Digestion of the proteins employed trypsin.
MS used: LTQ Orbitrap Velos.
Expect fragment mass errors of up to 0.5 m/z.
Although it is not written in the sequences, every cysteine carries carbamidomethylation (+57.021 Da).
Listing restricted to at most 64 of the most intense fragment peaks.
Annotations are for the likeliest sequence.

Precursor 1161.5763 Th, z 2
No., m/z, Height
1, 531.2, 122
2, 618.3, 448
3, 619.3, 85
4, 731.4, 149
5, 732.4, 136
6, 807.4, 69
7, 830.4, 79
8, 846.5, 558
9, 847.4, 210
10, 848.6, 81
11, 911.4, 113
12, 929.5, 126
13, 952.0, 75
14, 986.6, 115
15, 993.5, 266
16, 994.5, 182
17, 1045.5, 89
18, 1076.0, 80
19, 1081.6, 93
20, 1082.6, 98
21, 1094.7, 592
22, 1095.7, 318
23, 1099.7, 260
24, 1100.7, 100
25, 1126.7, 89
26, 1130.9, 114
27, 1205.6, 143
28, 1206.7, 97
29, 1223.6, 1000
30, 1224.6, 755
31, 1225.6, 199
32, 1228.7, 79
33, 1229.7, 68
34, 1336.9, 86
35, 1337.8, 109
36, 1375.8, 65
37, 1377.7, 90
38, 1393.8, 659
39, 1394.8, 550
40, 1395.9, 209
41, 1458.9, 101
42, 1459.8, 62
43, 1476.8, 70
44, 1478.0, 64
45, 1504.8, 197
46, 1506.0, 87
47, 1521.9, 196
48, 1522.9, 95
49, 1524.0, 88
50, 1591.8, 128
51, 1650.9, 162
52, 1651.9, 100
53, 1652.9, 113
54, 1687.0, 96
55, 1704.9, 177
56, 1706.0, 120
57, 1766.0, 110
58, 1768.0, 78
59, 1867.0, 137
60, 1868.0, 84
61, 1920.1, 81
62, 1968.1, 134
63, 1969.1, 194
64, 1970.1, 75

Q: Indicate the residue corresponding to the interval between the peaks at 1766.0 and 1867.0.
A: The spacing comes out at 101.0. That corresponds to threonine (T), residue mass 101.0.

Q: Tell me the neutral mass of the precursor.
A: 2321.138 Da = 2 × (m/z − 1.00728).

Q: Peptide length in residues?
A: Length: 22 residues.

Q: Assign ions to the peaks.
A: 531.2: y5; 618.3: y6; 619.3: y6 isotope; 731.4: y7; 846.5: y8; 847.4: y8 isotope; 911.4: b9-18; 929.5: b9; 986.6: b10; 993.5: y9; 994.5: y9 isotope; 1081.6: b11-18; 1082.6: b11-17; 1094.7: y10; 1095.7: y10 isotope; 1099.7: b11; 1100.7: b11 isotope; 1205.6: y11-18; 1206.7: y11-18 isotope; 1223.6: y11; 1224.6: y11 isotope; 1228.7: b12; 1229.7: b12 isotope; 1336.9: y12; 1375.8: y13-18; 1393.8: y13; 1394.8: y13 isotope; 1458.9: b14-18; 1476.8: b14; 1478.0: b14 isotope; 1504.8: y14-17; 1521.9: y14; 1522.9: y14 isotope; 1591.8: b15; 1650.9: y15; 1651.9: y15 isotope; 1687.0: b16-18; 1704.9: b16; 1706.0: b16 isotope; 1766.0: y16; 1867.0: y17; 1868.0: y17 isotope; 1920.1: b19; 1968.1: y18; 1969.1: y18 isotope

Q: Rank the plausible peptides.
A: {"LAAVTTDEQGIETFDISGALDR": "99%"}

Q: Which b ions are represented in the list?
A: b9, b10, b11, b12, b14, b15, b16 and b19.